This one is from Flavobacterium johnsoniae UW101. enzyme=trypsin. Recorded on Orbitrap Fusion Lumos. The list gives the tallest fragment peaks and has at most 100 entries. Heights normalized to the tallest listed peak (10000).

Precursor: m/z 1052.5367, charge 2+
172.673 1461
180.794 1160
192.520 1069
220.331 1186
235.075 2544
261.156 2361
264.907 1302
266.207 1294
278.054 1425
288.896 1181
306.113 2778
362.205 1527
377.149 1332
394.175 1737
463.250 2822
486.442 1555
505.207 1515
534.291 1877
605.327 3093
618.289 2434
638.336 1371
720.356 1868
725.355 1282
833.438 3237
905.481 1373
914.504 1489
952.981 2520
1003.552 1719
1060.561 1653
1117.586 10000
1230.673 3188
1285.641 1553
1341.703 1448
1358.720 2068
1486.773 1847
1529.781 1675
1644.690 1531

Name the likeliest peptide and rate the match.
M(ox)SAAQLQQIGGAVLDAATTNK (99%)

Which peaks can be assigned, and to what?
235.075 b2 | 261.156 y2 | 306.113 b3 | 362.205 y3 | 377.149 b4 | 463.250 y4 | 505.207 b5 | 534.291 y5 | 605.327 y6 | 618.289 b6 | 720.356 y7 | 833.438 y8 | 914.504 y9-H2O | 1003.552 y10 | 1060.561 y11 | 1117.586 y12 | 1230.673 y13 | 1341.703 y14-NH3 | 1358.720 y14 | 1486.773 y15

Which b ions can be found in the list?
b2, b3, b4, b5 and b6.

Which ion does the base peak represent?
You are looking at y12 at m/z 1117.586, which corresponds to the last 12 residues (GGAVLDAATTNK), charge 1+.